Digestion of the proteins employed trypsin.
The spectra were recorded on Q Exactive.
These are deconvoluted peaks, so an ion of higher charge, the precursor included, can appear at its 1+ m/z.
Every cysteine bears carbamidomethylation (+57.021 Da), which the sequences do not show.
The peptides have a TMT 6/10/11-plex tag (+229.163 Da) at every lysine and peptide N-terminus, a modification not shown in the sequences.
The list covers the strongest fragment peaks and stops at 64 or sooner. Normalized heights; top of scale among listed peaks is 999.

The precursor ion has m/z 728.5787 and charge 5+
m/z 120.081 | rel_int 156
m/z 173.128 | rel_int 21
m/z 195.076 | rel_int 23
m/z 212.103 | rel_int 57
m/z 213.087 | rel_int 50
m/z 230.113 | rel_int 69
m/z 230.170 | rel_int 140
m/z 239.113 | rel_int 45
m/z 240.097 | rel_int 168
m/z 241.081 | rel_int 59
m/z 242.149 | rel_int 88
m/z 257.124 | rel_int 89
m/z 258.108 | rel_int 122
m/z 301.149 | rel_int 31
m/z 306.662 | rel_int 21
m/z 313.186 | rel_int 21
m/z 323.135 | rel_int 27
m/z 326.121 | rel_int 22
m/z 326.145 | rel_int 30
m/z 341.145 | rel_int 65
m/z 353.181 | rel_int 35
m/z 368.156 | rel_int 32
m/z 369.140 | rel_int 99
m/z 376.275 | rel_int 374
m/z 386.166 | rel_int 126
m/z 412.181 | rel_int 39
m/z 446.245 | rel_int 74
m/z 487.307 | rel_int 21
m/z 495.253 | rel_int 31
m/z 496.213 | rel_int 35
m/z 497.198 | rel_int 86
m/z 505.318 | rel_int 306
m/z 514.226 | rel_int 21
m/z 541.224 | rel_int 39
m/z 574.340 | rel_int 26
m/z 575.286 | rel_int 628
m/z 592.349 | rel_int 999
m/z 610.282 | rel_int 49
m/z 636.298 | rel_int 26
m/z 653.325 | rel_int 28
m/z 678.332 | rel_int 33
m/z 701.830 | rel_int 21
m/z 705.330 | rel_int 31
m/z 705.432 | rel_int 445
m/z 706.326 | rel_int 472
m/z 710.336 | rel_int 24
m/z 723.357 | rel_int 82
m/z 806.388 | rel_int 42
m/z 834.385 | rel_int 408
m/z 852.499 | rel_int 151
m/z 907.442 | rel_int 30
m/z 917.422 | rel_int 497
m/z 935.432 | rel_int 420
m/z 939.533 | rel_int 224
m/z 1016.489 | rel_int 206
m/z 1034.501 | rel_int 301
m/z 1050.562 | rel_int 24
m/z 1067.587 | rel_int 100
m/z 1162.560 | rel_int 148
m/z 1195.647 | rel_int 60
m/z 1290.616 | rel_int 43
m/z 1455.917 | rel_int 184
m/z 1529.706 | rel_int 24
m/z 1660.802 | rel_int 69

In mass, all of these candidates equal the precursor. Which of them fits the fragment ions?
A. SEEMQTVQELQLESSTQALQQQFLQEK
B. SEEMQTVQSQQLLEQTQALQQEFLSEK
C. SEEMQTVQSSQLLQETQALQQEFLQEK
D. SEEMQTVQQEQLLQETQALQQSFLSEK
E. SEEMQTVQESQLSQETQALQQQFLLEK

Best fit: D
The counts of b and y ions that match are 9 for A, 14 for B, 10 for C, 17 for D and 9 for E.

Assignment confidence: 99%
Fragment matches: immonium F at 120.081, int QT-H2O at 212.103, int QT at 230.113, intact tag at 230.170, int QE-H2O at 240.097, int QL at 242.149, int QQ at 257.124, int QE at 258.108, int TQA at 301.149, int QAL at 313.186, int QQE-H2O at 368.156, y(1) at 376.275, int QQE at 386.166, b(2) at 446.245, y(2)-H2O at 487.307, y(2) at 505.318, int QQEQ at 514.226, y(3)-H2O at 574.340, b(3) at 575.286, y(3) at 592.349, a(4) at 678.332, y(4) at 705.432, b(4) at 706.326, a(5) at 806.388, b(5) at 834.385, y(5) at 852.499, a(6) at 907.442, b(6)-H2O at 917.422, b(6) at 935.432, y(6) at 939.533, b(7)-H2O at 1016.489, b(7) at 1034.501, y(7)-NH3 at 1050.562, y(7) at 1067.587, b(8) at 1162.560, y(8) at 1195.647, b(9) at 1290.616, b(11)-H2O at 1529.706, b(12) at 1660.802